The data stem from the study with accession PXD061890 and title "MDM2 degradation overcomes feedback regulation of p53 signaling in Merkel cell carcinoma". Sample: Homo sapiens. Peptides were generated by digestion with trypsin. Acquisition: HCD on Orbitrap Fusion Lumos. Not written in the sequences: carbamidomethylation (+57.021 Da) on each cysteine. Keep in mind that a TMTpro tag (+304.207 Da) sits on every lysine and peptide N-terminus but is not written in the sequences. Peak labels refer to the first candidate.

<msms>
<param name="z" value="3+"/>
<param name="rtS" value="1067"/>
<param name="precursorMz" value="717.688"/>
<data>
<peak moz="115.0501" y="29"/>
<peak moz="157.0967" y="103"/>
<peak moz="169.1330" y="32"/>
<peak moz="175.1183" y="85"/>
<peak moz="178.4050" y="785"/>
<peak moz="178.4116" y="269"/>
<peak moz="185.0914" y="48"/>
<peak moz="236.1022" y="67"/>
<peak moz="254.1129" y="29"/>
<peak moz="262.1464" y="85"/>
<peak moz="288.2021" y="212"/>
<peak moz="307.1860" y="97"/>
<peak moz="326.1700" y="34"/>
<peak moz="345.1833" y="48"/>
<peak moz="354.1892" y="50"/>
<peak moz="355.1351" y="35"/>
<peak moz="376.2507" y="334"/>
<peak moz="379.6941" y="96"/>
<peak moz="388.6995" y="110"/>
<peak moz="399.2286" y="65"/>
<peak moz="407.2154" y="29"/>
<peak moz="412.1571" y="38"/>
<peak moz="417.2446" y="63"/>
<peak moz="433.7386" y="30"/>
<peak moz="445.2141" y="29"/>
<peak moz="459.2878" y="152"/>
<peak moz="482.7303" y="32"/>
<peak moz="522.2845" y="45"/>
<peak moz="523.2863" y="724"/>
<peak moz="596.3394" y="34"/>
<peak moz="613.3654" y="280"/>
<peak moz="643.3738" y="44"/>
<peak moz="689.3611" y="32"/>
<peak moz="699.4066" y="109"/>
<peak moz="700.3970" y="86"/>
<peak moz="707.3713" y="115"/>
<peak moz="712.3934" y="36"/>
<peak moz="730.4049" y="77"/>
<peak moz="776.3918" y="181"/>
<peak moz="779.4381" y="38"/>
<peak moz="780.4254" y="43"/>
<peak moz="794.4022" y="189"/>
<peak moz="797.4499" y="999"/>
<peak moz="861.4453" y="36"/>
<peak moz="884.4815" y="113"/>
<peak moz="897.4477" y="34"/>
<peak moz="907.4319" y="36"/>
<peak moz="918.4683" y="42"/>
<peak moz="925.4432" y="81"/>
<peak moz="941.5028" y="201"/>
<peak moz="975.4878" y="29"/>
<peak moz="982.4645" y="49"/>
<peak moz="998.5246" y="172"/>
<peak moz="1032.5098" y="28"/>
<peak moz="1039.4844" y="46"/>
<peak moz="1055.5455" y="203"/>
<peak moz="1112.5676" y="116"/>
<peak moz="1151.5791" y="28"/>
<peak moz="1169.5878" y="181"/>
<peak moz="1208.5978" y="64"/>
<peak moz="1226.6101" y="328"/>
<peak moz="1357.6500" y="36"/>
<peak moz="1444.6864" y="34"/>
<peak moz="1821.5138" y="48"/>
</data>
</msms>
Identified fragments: 175.1183: y1, 288.2021: y2, 417.2446: y3, 613.3654: y5, 307.1860: y5^2, 700.3970: y6, 797.4499: y7, 399.2286: y7^2, 884.4815: y8, 941.5028: y9, 998.5246: y10, 1055.5455: y11, 1112.5676: y12, 1169.5878: y13, 1226.6101: y14, 1357.6500: y15, 1444.6864: y16, 376.2507: b1, 523.2863: b2, 707.3713: b4, 794.4022: b5, 925.4432: b6, 982.4645: b7, 1039.4844: b8, 596.3394: y5-NH3, 779.4381: y7-H2O, 780.4254: y7-NH3, 433.7386: y8-H2O^2, 1151.5791: y13-H2O, 1208.5978: y14-H2O, 459.2878: b2-CH4SO, 643.3738: b4-CH4SO, 689.3611: b4-H2O, 730.4049: b5-CH4SO, 776.3918: b5-H2O, 861.4453: b6-CH4SO, 907.4319: b6-H2O, 918.4683: b7-CH4SO, 975.4878: b8-CH4SO, 1032.5098: b9-CH4SO, 897.4477: a6, 115.0501: int GG, 157.0967: int PS-CO, 185.0914: int PS, 326.1700: int PVE
ID: AM[Oxidation]PSSMGGGGGGSPSPVELR - 99%
PTMs: oxidation on M2; Monoisotopic mass: 2150.0421 Da; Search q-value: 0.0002; Protein: Histone deacetylase 5 (HDAC5, Q9UQL6); Residues: 41-60; Stretches of unproven order: P3-S4, P16-V17